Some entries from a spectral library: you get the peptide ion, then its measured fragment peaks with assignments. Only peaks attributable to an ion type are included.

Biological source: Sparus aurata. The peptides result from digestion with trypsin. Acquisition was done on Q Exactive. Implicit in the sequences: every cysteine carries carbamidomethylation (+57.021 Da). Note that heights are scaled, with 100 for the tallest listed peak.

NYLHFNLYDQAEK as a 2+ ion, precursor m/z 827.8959
120.080 17 imm F
129.102 48 y1-H2O
130.086 34 y1-NH3
136.075 63 imm Y
147.112 50 y1
216.096 8 internal-DQ-CO
223.154 8 internal-LH-CO
228.133 9 internal-NL
244.092 12 internal-DQ
250.117 100 a2
251.149 22 internal-LH
257.138 12 internal-HF-CO
258.143 30 y2-H2O
261.086 8 b2-NH3
276.153 21 y2
278.112 73 b2
285.133 21 internal-HF
315.127 6 internal-DQA
347.190 24 y3
373.184 7 b3-H2O
375.201 6 internal-FNL
391.195 44 b3
399.176 7 internal-HFN
407.155 6 internal-YDQ
414.211 7 internal-YLH
458.220 17 y4-NH3
475.248 24 y4
500.258 16 a4
512.260 12 internal-LHFN
528.253 37 b4
590.277 22 y5
632.797 60 y10^2+
647.326 17 a5
675.321 28 b5
689.338 19 y11^2+
753.337 24 y6
789.359 13 b6
819.379 17 p-NH3^2+
866.418 17 y7
902.446 23 b7
980.462 46 y8
1065.507 13 b8
1127.529 73 y9
1180.534 18 b9
1264.589 55 y10
1308.594 9 b10
1377.677 12 y11
1378.675 12 y11 13C
Reliability: 99%

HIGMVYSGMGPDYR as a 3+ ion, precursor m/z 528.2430
110.071 27 imm H
112.087 3 imm R-NH3
127.086 7 internal-GP-CO
136.075 100 imm Y
143.117 7 internal-IG-CO
155.081 4 internal-GP
158.091 4 y1-NH3
161.073 6 internal-GM-CO
171.112 3 internal-IG
175.118 19 y1
185.091 3 internal-PD-CO
189.068 6 internal-GM
213.086 4 internal-PD
223.154 20 a2
233.091 7 internal-YS-H2O
251.101 4 internal-YS
251.149 20 b2
270.107 6 internal-GPD
275.633 18 y4^2+
290.159 4 b3-H2O
304.143 6 y5^2+
308.170 7 b3
321.154 5 y2-NH3
338.180 92 y2
385.684 6 b7-H2O^2+
411.215 6 a4
439.209 24 b4
453.206 12 y3
510.283 15 a5
533.233 2 y4-NH3
538.278 54 b5
550.258 20 y4
590.253 5 y5-NH3
607.280 61 y5
673.345 5 a6
701.339 11 b6
738.319 13 y6
795.340 21 y7
817.397 3 a8
827.381 7 b8-H2O
845.392 18 b8
882.371 20 y8
Reliability: 99%